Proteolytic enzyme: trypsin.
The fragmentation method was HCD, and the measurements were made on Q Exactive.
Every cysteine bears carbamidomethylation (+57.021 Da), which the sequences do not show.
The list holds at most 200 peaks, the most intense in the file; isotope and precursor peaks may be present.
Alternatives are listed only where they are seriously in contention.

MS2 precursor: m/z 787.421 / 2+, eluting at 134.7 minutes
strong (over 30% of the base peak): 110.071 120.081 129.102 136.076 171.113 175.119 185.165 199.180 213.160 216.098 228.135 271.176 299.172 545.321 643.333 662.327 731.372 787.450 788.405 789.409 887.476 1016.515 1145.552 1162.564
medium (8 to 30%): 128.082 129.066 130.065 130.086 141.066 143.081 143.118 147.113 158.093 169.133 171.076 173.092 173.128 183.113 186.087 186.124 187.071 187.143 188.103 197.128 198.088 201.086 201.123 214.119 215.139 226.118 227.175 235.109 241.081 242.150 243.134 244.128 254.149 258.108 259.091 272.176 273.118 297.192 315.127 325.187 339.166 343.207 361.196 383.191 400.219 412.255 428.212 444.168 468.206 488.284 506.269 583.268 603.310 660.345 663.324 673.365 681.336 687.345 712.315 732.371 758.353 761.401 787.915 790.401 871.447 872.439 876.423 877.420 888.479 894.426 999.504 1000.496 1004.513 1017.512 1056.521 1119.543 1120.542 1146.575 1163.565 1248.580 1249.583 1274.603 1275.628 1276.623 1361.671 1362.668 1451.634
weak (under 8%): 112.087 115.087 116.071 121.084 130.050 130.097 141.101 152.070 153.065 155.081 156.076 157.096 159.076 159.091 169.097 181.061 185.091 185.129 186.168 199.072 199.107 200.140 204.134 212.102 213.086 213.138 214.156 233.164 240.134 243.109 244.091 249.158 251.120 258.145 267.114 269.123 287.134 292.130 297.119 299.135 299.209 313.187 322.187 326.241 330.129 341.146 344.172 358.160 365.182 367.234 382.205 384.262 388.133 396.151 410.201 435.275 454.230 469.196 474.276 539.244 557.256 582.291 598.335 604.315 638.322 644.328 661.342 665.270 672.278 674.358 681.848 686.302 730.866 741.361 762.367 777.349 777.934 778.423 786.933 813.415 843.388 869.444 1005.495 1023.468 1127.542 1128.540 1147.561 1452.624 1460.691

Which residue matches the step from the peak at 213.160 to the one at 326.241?
The spacing comes out at 113.081. That corresponds to leucine or isoleucine (L/I), residue mass 113.084.

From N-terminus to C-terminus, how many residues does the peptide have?
The peptide is 12 residues long.

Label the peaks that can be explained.
| m/z | ion |
|---|---|
| 185.165 | a2 |
| 175.119 | y1 |
| 120.081 | imm F |
| 213.160 | b2 |
| 136.076 | imm Y |
| 1361.671 | y10 |
| 876.423 | y6 |
| 1248.580 | y9 |
| 1119.543 | y8 |
| 761.401 | y5 |
| 681.336 | y10++ |
| 1004.513 | y7 |
| 1362.668 | y10 isotope |
| 1249.583 | y9 isotope |
| 1120.542 | y8 isotope |
| 158.093 | y1-NH3 |
| 877.420 | y6 isotope |
| 358.160 | internal LED |
| 322.187 | y2 |
| 121.084 | imm F isotope |
| 112.087 | imm R-NH3 |
| 730.866 | y11++ |
| 435.275 | y3 |
| 186.168 | a2 isotope |
| 598.335 | y4 |
| 326.241 | b3 |

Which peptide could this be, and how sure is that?
IVLEDKDYYLFR
ID confidence: 0.99
Likely also present: LGGAEEEVGADALWR/2 at m/z 786.88, with b2 171.113, b3 228.135, b4 299.172, y2 361.196, b5 428.212, y4 545.321, b6 557.256, y5 660.345, b7 686.302, y7 788.405, y8 887.476, y9 1016.515, y10 1145.552, y11 1274.603